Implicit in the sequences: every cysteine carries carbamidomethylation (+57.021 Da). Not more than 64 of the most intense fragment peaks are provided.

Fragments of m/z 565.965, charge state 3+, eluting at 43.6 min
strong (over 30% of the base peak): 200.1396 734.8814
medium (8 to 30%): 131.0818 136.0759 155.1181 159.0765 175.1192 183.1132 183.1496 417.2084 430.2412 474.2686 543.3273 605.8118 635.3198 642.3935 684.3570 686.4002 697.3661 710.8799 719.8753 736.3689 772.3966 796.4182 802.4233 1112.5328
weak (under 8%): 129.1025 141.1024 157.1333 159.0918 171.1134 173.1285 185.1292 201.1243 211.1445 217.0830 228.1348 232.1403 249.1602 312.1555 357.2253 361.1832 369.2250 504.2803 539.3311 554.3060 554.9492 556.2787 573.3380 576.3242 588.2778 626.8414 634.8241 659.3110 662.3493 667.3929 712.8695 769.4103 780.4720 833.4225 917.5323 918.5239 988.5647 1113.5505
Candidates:
  SAVGETYAHLLHLER (0.99)
Modified residues: none
Calculated monoisotopic mass: 1694.8740 Da
Intensity explained: 22%
Cleavages seen: 10 of 14
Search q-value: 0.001
Organism: Frankia alni
Neutral mass: 1694.873 Da
Stretches of unproven order: S1-A2, G4-E5, H12-E14
Peak annotations:
- a2, 131.0818
- imm Y, 136.0759
- b2, 159.0765
- y1, 175.1192
- y4, 554.3060
- y9++, 576.3242
- y10++, 626.8414
- y5, 667.3929
- y12++, 719.8753
- y13++, 769.4103
- y6, 780.4720
- y14-NH3++, 796.4182
- y7, 917.5323
- y8, 988.5647
Apparently also in the isolation window: NITVRPQDLASYYR (3+), giving b2 228.1348, y4 588.2778, y5 659.3110, y6 772.3966, y9 1112.5328

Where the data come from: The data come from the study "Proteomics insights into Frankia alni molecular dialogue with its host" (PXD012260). The sample comes from Frankia alni ACN14a. Conditions of this sample: strain: ACN14a. Protease: trypsin. What were the spectra measured on? Q Exactive.